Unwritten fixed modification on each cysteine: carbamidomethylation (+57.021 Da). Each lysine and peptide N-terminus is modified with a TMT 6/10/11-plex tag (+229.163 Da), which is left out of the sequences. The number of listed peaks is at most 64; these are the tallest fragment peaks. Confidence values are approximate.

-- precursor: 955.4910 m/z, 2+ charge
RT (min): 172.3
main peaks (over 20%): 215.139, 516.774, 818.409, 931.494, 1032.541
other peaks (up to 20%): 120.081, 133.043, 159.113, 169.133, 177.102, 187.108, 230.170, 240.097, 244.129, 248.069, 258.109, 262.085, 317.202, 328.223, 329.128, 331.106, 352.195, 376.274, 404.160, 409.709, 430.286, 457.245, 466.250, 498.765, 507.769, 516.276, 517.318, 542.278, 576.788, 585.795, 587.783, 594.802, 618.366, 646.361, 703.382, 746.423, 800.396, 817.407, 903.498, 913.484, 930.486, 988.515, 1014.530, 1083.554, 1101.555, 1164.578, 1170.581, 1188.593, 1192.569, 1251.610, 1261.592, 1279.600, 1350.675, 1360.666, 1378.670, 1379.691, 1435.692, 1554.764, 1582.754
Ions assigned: 215.14: y2 +PV, 328.22: y3 +I, 317.20: b1 +S, 430.29: b2 +L, 517.32: b3 +S, 646.36: b4 +E, 703.38: b5 +G, 818.41: b6 +D, 931.49: b7 +I, 1032.54: b8 +T, 1192.57: b9 +C, 1279.60: b10 +S, 1378.67: b11 +V, 1435.69: b12 +G, 1582.75: b13 +F, 800.40: b6-H2O, 913.48: b7-H2O, 1014.53: b8-H2O, 1261.59: b10-H2O, 1360.67: b11-H2O, 618.37: a4, 903.50: a7, 1164.58: a9, 1251.61: a10, 1350.68: a11, 1554.76: a13, 159.11: int(SV-CO), 187.11: int(SV), 244.13: int(SVG), 248.07: int(CS), 262.09: int(TC), 404.16: int(CSVG), 120.08: immonium F, 133.04: immonium C(cam), 230.17: whole tag
Shortlist:
- SLSEGDITCSVGFIPV (99%)
PTMs: only the fixed ones | Calculated monoisotopic mass: 1908.9706 Da | Mass error: -1.6 ppm | Bonds covered: 14 of 15 | From protein: Mucin-5AC (MUC5AC, P98088) | Precursor neutral mass: 1908.967 Da | Residues the ladder does not order: P15-V16

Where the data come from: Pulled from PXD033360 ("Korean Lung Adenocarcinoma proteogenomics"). organism=Homo sapiens. Sample conditions: material: lung tissue; clinical group: never-smoker lung adenocarcinoma without EGFR or ALK alteration; extract: tryptic peptides, high-pH reversed-phase fraction, global proteome; fraction: 10. Proteolysis was carried out with trypsin. Instrument: Q Exactive, HCD.